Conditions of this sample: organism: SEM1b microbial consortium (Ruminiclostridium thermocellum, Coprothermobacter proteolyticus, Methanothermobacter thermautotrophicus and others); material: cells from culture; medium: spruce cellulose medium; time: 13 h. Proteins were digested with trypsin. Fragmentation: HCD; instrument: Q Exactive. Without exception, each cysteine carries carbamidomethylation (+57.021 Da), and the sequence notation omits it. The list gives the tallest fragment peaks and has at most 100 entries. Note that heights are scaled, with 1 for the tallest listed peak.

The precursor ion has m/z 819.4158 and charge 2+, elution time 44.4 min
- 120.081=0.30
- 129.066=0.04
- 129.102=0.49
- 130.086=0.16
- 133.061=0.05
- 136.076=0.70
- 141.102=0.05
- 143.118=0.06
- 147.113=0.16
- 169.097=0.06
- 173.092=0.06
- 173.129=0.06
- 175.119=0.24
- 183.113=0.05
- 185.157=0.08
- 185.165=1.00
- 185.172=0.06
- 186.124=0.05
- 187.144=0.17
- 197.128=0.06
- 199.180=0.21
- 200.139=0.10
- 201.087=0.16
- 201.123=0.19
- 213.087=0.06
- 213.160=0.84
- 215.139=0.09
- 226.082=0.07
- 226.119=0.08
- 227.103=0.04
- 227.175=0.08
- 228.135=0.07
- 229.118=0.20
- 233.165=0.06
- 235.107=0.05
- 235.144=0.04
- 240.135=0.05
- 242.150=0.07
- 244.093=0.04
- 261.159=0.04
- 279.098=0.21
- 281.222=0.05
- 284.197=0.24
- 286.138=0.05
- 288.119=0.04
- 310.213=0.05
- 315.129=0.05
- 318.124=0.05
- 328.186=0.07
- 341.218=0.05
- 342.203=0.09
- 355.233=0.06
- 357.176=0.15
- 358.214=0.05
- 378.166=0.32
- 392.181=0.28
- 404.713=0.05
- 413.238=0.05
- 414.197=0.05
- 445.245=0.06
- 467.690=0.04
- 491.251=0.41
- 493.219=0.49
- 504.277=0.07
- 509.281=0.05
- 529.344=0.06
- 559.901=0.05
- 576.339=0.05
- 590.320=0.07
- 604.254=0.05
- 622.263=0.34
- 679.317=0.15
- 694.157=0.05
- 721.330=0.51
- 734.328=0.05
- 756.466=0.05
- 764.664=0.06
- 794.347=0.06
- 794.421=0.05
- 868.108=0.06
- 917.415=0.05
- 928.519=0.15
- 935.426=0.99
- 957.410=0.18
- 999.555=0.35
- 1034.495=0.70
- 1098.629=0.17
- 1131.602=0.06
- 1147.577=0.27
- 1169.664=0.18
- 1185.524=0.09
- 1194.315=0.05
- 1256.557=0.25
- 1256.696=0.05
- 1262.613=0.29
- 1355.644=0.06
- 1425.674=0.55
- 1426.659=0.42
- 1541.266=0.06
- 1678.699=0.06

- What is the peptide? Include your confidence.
  IVYDLVDVVEGTCR
Conf.: 99%

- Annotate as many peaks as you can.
  imm. Y at 136.076, y1 at 175.119, a2 at 185.165, int. DL-CO at 201.123, b2 at 213.160, int. DL at 229.118, int. YD at 279.098, int. VEG at 286.138, int. EGT at 288.119, y2-NH3 at 318.124, int. DLV at 328.186, b3-H2O at 358.214, int. VYD at 378.166, int. YDL at 392.181, int. VDVV at 413.238, b4 at 491.251, y4 at 493.219, y5-H2O at 604.254, y5 at 622.263, y6 at 721.330, y8-H2O at 917.415, y8 at 935.426, y9 at 1034.495, y10 at 1147.577, y11 at 1262.613, y12 at 1425.674

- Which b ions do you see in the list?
  b2 and b4.

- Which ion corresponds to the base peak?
  What appears at m/z 185.165 is a2, namely the first 2 residues (IV), charge 1+, minus CO.

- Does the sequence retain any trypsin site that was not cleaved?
  None were missed.